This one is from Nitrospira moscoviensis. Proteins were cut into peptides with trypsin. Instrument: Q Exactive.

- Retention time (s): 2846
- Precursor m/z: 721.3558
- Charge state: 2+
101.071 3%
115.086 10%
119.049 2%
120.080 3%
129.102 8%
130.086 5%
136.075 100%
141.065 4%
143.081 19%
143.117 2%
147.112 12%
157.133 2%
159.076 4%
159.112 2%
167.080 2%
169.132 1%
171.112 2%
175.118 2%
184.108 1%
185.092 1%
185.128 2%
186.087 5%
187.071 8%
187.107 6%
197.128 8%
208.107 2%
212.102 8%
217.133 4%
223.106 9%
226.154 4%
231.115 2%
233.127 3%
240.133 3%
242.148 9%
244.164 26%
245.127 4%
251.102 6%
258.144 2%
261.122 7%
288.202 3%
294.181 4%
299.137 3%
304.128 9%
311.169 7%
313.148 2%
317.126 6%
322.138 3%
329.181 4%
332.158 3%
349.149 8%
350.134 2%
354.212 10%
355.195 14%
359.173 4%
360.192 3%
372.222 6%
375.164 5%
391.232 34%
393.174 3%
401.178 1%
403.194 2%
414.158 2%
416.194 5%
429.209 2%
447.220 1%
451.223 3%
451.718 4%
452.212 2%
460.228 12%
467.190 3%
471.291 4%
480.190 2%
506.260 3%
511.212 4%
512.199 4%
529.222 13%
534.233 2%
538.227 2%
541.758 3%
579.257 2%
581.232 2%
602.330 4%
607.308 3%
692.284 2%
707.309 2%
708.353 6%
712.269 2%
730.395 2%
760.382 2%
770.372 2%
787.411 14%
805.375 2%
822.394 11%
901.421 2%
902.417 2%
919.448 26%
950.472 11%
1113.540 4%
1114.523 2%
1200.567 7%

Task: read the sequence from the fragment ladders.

The 2+ precursor ion, m/z 721.3558, has neutral mass 1440.697 Da.

With water plus a proton (19.018) as the starting point, the y ladder from the C-terminus reads:
y1 147.112: +128.094 = K
y2 244.164: +97.052 = P
y3 372.222: +128.058 = Q
y4 471.291: +99.069 = V
y5 602.330: +131.039 = M
y6 730.395: +128.065 = Q
y7 787.411: +57.016 = G
y8 950.472: +163.061 = Y
y9 1113.540: +163.068 = Y
y10 1200.567: +87.027 = S
From the last y ion up to MH+: 241.14 = a gap consistent with L/I + Q

For the b series, read from the N-terminus and start from a proton (1.007):
b2 143.081: +142.074 = a mass that would fit A + A
b3 242.148: +99.067 = V
b4 329.181: +87.033 = S

Reading, N- to C-terminus: [142.074]VSYYGQMVQPK (unresolved stretches are given as masses).

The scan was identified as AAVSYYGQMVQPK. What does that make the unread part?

AA weighs 142.074, for the gap of 142.074.
The peptide's calculated mass is 1440.707 Da.

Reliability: 0.99
Annotated peaks: 147.112 -> y1+, 244.164 -> y2+, 372.222 -> y3+, 471.291 -> y4+, 602.330 -> y5+, 730.395 -> y6+, 787.411 -> y7+, 950.472 -> y8+, 1113.540 -> y9+, 1200.567 -> y10+, 143.081 -> b2+, 242.148 -> b3+, 329.181 -> b4+, 129.102 -> y1-H2O+, 130.086 -> y1-NH3+, 226.154 -> y2-H2O+, 354.212 -> y3-H2O+, 355.195 -> y3-NH3+, 311.169 -> b4-H2O+, 115.086 -> a2+, 143.117 -> int AV-CO, 159.112 -> int VS-CO, 171.112 -> int AV, 186.087 -> int GQ, 187.107 -> int VS, 223.106 -> int SY-CO, 231.115 -> int MV, 240.133 -> int AVS-H2O, 251.102 -> int SY, 258.144 -> int AVS, 317.126 -> int GQM, 349.149 -> int YGQ, 359.173 -> int QMV, 416.194 -> int GQMV, 480.190 -> int YGQM, 101.071 -> immonium Q, 136.075 -> immonium Y